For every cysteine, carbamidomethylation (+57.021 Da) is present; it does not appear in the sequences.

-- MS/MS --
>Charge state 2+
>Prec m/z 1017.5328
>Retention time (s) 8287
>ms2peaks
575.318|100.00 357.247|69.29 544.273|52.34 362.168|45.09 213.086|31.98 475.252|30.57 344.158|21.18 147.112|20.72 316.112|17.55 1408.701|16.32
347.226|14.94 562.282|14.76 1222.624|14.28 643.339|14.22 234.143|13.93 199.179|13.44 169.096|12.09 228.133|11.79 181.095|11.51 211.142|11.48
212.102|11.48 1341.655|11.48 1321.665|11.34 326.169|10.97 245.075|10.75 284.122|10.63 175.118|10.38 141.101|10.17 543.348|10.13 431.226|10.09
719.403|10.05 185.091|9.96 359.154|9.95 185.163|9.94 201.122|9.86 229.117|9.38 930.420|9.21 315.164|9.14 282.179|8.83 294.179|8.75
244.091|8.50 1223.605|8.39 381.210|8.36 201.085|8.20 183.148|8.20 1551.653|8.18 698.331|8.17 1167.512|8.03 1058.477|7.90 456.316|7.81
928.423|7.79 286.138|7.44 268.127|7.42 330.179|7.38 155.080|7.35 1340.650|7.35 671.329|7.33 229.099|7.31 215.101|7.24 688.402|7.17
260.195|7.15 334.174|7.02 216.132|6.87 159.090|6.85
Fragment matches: 147.11 is y1; 234.14 is y2; 347.23 is y3; 575.32 is y5; 688.40 is y6; 1321.67 is y12; 1408.70 is y13; 228.13 is b2; 315.16 is b3; 216.13 is y2-H2O; 268.13 is int SPT-H2O; 286.14 is int SPT
ID: LNSPTLSVNSEGFIPMLSK (confidence 99%)
Calculated mass: 2033.0503 Da; Error: +0.4 ppm; Explained intensity: 25%; Bonds covered: 9 of 18; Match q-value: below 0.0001; Protein match: Conserved oligomeric Golgi complex subunit 3 (COG3, A0A671TR37); Observed mass: 2033.051 Da; Order not fixed by the main ion series: L1-N2, P4-L6, V8-F13, P15-M16

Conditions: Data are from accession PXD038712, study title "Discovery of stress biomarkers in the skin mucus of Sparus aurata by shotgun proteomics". Source organism: Sparus aurata. Sample details: material: skin mucus; treatment: hypoxia. Digestion: trypsin. The mass spectrometer used for acquisition was Q Exactive.